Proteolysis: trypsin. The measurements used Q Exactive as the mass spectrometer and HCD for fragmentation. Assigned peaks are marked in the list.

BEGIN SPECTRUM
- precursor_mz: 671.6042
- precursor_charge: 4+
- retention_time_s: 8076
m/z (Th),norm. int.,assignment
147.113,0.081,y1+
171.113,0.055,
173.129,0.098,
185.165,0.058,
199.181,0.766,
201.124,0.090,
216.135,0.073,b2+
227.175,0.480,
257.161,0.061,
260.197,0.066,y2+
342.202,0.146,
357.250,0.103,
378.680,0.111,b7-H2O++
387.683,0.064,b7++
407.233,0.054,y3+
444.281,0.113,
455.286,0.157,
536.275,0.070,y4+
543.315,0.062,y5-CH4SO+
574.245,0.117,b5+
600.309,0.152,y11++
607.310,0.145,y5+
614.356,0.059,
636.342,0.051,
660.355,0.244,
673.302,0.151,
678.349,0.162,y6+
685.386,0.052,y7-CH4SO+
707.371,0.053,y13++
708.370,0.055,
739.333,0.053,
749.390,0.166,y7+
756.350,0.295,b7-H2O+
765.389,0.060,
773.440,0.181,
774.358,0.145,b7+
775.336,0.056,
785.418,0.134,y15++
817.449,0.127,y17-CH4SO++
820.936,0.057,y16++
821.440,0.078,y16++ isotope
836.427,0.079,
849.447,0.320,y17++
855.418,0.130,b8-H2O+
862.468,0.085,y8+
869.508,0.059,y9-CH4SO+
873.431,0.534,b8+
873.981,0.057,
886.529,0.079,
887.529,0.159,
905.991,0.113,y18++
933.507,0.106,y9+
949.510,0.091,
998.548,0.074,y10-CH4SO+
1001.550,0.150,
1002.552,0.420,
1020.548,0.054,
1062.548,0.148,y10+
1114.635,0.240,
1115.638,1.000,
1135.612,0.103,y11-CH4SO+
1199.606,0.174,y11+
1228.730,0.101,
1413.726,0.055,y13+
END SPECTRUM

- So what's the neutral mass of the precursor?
  2682.388 Da [(m/z − 1.00728) × 4].

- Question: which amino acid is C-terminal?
  It is lysine (K).

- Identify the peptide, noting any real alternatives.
  SKDDQVTVIGAGVTLHEALAAAEM(ox)LK (99%)
Probably mixed in: IILDLISESPIK, charge 2, m/z 670.91; its peaks: b2+ = 227.175 | y3+ = 357.250 | y4+ = 444.281 | b4+ = 455.286 | y6+ = 660.355 | y7+ = 773.440 | y8+ = 886.529 | y9+ = 1001.550 | y10+ = 1114.635